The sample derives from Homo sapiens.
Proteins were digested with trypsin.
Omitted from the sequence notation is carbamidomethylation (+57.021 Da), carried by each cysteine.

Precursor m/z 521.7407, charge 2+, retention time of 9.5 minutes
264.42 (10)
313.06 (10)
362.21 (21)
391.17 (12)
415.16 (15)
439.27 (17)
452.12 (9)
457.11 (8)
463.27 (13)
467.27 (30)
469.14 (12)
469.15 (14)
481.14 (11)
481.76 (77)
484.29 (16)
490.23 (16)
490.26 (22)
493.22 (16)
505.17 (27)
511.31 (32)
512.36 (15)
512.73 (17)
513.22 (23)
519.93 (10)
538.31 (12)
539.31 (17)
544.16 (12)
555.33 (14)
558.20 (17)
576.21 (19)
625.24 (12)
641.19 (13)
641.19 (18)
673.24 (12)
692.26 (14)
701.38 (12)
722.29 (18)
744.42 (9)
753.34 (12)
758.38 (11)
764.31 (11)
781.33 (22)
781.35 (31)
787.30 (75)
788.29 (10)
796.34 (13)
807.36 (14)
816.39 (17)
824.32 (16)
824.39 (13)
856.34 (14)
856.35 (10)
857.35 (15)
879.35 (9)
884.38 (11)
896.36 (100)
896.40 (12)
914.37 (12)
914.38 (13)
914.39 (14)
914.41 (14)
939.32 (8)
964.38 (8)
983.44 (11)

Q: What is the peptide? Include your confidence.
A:
#1 RVPNAY[Phospho]DK (confidence 0.98)

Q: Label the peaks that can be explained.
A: 505.17 (y3) | 576.21 (y4) | 787.30 (y6) | 467.27 (b4) | 538.31 (b5) | 781.33 (b6) | 391.17 (b6++) | 896.36 (b7) | 558.20 (y4-H2O) | 764.31 (b6-NH3) | 879.35 (b7-NH3) | 439.27 (a4) | 753.34 (a6) | 512.73 (p-H2O++) | 513.22 (p-NH3++) | 641.19 (PNAY[Phospho]D internal)